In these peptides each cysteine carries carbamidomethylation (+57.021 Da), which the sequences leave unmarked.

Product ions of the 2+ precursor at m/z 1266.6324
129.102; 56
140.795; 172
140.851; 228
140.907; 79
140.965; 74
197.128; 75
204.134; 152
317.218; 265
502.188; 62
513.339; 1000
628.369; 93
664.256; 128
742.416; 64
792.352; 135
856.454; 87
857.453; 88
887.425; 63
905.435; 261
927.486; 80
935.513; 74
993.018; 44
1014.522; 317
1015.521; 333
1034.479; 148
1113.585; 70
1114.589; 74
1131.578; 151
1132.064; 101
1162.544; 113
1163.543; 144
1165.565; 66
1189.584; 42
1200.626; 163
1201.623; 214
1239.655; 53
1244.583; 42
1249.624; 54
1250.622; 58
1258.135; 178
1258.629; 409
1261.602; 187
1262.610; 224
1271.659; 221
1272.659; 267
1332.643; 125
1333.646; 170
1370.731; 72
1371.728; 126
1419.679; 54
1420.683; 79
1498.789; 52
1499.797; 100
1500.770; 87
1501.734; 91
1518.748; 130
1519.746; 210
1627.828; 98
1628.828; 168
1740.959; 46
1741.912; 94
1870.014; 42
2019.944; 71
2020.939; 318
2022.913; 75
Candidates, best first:
  VGDNYDKIEQVASVSANNDPVIGK 0.99
Theoretical neutral mass: 2531.2504 Da | Mass error: -0.0 ppm | Intensity explained: 76% | Backbone bonds with an ion: 16 of 23 | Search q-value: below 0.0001 | Precursor neutral mass: 2531.250 Da | Residues the ladder does not order: V1-D6, P20-V21, G23-K24
Marked peaks:
* 204.134 = y2 +GK
* 317.218 = y3 +I
* 513.339 = y5 +PV
* 628.369 = y6 +D
* 742.416 = y7 +N
* 856.454 = y8 +N
* 927.486 = y9 +A
* 1014.522 = y10 +S
* 1113.585 = y11 +V
* 1200.626 = y12 +S
* 1271.659 = y13 +A
* 1370.731 = y14 +V
* 1498.789 = y15 +Q
* 1627.828 = y16 +E
* 664.256 = b6
* 792.352 = b7 +K
* 905.435 = b8 +I
* 1034.479 = b9 +E
* 1162.544 = b10 +Q
* 1261.602 = b11 +V
* 1332.643 = b12 +A
* 1419.679 = b13 +S
* 1518.748 = b14 +V
* 2019.944 = b19
* 887.425 = b8-H2O
* 1244.583 = b11-NH3
* 1501.734 = b14-NH3
* 129.102 = a2
* 1258.135 = parent-NH3^2+
* 197.128 = PV internal
* 857.453 = y8 13C
* 1015.521 = y10 13C
* 1114.589 = y11 13C
* 1163.543 = b10 13C
* 1201.623 = y12 13C
* 1258.629 = parent-NH3^2+ 13C
* 1262.610 = b11 13C
* 1272.659 = y13 13C
* 1333.646 = b12 13C
* 1420.683 = b13 13C
* 1519.746 = b14 13C
* 1628.828 = y16 13C

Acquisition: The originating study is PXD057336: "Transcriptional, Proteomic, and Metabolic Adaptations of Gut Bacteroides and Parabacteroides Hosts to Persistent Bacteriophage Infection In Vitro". Proteins were subjected to digestion with trypsin. Which instrument and fragmentation? Orbitrap Exploris 480 and HCD.